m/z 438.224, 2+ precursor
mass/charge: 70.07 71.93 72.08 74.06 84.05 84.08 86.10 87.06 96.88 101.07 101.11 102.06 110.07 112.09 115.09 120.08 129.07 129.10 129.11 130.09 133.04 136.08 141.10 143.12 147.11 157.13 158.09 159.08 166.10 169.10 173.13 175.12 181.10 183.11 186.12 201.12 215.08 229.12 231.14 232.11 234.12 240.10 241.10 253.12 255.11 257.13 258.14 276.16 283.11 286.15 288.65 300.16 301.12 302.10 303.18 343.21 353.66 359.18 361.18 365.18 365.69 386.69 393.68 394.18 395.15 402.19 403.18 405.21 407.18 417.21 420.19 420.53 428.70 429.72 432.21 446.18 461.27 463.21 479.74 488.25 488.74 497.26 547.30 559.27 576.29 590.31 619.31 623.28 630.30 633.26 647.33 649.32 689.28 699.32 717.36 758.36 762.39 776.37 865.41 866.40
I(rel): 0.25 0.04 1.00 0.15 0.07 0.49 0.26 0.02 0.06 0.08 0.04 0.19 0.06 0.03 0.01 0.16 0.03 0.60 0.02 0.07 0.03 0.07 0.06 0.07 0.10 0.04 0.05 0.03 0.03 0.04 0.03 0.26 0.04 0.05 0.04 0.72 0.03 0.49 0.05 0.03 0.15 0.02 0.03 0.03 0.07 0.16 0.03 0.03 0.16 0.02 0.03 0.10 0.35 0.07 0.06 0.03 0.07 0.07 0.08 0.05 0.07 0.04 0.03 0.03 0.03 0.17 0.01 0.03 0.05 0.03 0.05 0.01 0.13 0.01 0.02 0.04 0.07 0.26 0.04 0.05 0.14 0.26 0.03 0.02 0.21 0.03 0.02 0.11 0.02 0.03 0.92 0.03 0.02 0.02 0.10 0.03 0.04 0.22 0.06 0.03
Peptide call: VEALC[+57.0215]QR
Estimated confidence: very high
Elemental formula: C35H62N12O12S
Bonds covered: 6 of 6
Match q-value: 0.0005
Neutral mass: 874.433 Da
Peak assignments: immonium V = 72.08 | immonium E-H2O = 84.05 | immonium L/I = 86.10 | immonium Q = 101.07 | immonium E = 102.06 | immonium R-NH3 = 112.09 | immonium R = 129.11 | immonium C(cam) = 133.04 | y1-NH3 = 158.09 | y1 = 175.12 | a2 = 201.12 | b2 = 229.12 | y2-NH3 = 286.15 | y4++ = 288.65 | b3 = 300.16 | y2 = 303.18 | p-NH3++ = 429.72 | y3-NH3 = 446.18 | y3 = 463.21 | y4 = 576.29 | y5-NH3 = 630.30 | y5 = 647.33 | y6-H2O = 758.36 | y6 = 776.37

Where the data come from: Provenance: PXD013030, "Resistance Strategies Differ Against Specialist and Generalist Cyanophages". Conditions of this sample: organism: Synechococcus; treatment: cyanophage infection. Digestion protease: trypsin. Instrument: Q Exactive, HCD.